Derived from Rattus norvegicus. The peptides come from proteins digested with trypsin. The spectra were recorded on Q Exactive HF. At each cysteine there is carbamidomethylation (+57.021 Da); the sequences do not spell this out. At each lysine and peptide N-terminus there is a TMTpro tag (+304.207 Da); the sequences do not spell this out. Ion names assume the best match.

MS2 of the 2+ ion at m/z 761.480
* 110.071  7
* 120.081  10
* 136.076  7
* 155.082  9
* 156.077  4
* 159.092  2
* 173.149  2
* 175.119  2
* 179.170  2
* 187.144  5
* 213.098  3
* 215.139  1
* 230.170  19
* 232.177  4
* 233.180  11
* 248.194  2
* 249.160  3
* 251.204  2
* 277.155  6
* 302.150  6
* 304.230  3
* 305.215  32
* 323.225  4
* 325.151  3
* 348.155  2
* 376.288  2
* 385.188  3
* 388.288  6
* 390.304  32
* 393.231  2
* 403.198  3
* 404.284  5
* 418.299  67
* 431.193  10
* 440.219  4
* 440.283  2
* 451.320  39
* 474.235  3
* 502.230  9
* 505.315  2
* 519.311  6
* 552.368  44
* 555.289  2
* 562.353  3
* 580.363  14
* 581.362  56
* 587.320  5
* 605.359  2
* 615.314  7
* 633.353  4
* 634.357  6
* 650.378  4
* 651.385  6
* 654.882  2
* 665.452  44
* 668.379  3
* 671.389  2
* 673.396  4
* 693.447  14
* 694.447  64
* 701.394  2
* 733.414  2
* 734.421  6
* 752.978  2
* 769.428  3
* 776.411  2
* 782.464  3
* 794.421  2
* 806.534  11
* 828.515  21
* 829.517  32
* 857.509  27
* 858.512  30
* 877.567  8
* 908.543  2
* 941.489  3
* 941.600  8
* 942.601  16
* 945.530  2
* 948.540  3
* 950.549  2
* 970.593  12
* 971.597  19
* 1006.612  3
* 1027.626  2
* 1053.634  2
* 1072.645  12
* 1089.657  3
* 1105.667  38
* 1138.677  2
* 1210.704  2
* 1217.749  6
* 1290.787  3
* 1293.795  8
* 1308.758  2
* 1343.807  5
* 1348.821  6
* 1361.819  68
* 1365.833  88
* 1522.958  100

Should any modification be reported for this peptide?
Nope.

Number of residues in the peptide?
Its length is 7 residues.

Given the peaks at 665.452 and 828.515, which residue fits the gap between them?
The gap equals 163.063 and corresponds to tyrosine (Y), which has a residue mass of 163.063.

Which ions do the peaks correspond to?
{"imm(Y)": 136.076, "tag ion": 305.215, "a1": 390.304, "b1": 418.299, "int. YLY": 440.219, "y1": 451.320, "y2": 552.368, "b2": 581.362, "y3": 665.452, "b3": 694.447, "y4": 828.515, "a4": 829.517, "b4": 857.509, "y5": 941.600, "a5": 942.601, "b5": 970.593, "b6-H2O": 1053.634}

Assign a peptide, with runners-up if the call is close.
IYLYLTK - confident

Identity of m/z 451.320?
m/z 451.320 corresponds to y1, i.e. the last residue (K), charge 1+.